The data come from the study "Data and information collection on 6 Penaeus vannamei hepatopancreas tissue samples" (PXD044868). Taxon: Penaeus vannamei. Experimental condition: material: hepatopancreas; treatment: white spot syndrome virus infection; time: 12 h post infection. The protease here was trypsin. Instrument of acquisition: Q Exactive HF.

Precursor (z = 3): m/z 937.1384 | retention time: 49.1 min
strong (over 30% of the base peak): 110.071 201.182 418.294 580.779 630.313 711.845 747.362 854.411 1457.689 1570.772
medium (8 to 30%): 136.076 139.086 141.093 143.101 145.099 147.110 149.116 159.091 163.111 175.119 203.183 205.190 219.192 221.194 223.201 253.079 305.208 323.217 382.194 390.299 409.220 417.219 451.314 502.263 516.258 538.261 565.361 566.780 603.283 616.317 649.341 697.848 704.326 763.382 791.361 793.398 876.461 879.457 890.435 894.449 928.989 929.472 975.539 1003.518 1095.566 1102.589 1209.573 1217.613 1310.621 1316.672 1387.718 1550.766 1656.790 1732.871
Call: [+304.2054]-Q[-17.0265]TFETHEVYAVDVIVSTGEGQGR, likely, 70%
Precursor neutral mass: 2808.393 Da
Explained peaks:
| m/z | ion |
|---|---|
| 110.071 | imm. H |
| 136.076 | imm. Y |
| 175.119 | y1 |
| 417.219 | y4 |
| 502.263 | y10^2 |
| 516.258 | b6^2 |
| 580.779 | b7^2 |
| 603.283 | y6 |
| 630.313 | b8^2 |
| 704.326 | y7 |
| 711.845 | b9^2 |
| 747.362 | b10^2 |
| 791.361 | y8 |
| 793.398 | b4 |
| 854.411 | b12^2 |
| 890.435 | y9 |
| 894.449 | b5 |
| 1003.518 | y10 |
| 1102.589 | y11 |
| 1217.613 | y12 |
| 1316.672 | y13 |
| 1387.718 | y14 |
| 1550.766 | y15 |